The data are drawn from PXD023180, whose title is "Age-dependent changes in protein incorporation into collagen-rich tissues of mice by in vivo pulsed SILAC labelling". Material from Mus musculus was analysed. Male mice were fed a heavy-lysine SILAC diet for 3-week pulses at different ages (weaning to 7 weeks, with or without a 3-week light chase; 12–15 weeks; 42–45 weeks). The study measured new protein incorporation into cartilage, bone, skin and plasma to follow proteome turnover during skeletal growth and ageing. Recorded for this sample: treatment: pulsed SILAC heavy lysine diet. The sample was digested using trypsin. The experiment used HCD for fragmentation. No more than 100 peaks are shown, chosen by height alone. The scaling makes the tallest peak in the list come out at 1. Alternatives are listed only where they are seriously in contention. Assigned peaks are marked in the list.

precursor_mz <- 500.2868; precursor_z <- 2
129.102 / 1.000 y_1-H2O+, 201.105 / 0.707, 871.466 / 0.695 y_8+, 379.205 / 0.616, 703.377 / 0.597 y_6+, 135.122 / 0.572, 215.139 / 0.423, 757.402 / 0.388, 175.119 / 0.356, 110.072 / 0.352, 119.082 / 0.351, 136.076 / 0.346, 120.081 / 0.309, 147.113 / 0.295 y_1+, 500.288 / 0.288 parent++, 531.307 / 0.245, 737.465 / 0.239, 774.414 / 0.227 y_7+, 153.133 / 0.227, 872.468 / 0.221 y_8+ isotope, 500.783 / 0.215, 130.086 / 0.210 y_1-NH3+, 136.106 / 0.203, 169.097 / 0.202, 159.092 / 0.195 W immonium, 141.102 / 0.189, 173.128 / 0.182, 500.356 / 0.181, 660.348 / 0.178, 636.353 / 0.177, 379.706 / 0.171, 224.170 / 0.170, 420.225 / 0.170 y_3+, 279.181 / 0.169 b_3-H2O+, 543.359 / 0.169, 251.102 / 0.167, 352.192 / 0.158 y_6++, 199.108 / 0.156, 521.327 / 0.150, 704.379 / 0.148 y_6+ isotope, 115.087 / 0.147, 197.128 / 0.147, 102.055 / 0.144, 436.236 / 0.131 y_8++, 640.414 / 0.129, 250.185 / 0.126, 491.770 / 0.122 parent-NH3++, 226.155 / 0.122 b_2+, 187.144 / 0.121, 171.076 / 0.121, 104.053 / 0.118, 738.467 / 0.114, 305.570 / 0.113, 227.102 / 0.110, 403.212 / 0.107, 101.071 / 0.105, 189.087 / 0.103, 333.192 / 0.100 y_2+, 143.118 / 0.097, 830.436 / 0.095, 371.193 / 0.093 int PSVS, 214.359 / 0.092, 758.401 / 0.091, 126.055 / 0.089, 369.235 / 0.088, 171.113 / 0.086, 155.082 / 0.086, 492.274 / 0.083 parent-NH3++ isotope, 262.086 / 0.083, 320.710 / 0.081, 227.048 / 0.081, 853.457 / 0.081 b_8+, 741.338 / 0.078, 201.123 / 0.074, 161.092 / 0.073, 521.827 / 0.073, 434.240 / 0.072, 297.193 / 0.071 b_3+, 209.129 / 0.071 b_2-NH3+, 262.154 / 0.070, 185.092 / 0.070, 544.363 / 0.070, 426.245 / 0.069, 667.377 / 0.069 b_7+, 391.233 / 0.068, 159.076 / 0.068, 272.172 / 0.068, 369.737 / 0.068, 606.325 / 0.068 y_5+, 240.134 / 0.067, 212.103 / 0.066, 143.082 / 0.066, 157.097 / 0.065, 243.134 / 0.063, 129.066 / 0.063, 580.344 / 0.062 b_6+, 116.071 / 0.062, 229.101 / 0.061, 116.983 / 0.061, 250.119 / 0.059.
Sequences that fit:
1. KPAPSVSWK (confident)
PTMs: none; Elemental formula: C47H74N12O12; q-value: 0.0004; Protein match: Titin (Ttn, A2ASS6); Specificity: one end was not made by the enzyme; Order taken from the database: S5-V6